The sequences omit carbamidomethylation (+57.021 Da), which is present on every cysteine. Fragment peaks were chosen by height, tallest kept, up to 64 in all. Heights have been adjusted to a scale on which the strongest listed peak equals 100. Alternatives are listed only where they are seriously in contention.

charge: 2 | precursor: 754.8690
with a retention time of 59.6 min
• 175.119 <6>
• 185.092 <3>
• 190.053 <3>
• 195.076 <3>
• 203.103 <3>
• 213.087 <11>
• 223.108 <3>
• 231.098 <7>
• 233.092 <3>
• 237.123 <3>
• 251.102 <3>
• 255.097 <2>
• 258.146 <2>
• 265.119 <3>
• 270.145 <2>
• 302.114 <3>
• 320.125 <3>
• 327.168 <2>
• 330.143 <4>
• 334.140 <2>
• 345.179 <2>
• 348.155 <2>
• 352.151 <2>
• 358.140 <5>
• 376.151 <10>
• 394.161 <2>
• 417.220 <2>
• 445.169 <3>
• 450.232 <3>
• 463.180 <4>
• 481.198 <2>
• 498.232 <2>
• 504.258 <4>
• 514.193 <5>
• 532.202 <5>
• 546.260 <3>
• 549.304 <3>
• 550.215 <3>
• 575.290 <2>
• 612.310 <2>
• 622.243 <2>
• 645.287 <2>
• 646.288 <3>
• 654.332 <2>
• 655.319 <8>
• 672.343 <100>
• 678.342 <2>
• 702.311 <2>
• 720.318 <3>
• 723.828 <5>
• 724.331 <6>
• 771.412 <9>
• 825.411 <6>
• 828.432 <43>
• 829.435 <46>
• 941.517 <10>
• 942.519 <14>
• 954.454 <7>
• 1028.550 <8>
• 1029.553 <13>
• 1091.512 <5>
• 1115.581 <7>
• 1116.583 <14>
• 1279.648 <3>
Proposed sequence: ETYSSLGVPASGNAR 99%
Calculated mass: 1507.7267 Da; Precursor error: -2.1 ppm; Matched intensity: 70%; Bond coverage: 11 of 14; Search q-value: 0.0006; Measured neutral mass: 1507.723 Da
Peak annotations: 175.12: y1; 417.22: y4; 504.26: y5; 575.29: y6; 672.34: y7; 771.41: y8; 828.43: y9; 941.52: y10; 1028.55: y11; 1115.58: y12; 231.10: b2; 394.16: b3; 481.20: b4; 654.33: y7-H2O; 655.32: y7-NH3; 213.09: b2-H2O; 376.15: b3-H2O; 463.18: b4-H2O; 550.22: b5-H2O; 720.32: b7-H2O; 203.10: a2; 223.11: int. YS-CO; 233.09: int. YS-H2O; 237.12: int. TY-CO; 251.10: int. YS; 258.15: int. SLG; 265.12: int. TY; 330.14: int. ASGN; 334.14: int. TYS-H2O; 345.18: int. SSLG; 352.15: int. TYS; 498.23: int. PASGNA; 829.44: y9 isotope

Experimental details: The peptides result from digestion with trypsin. The experiment used Q Exactive as its mass spectrometer.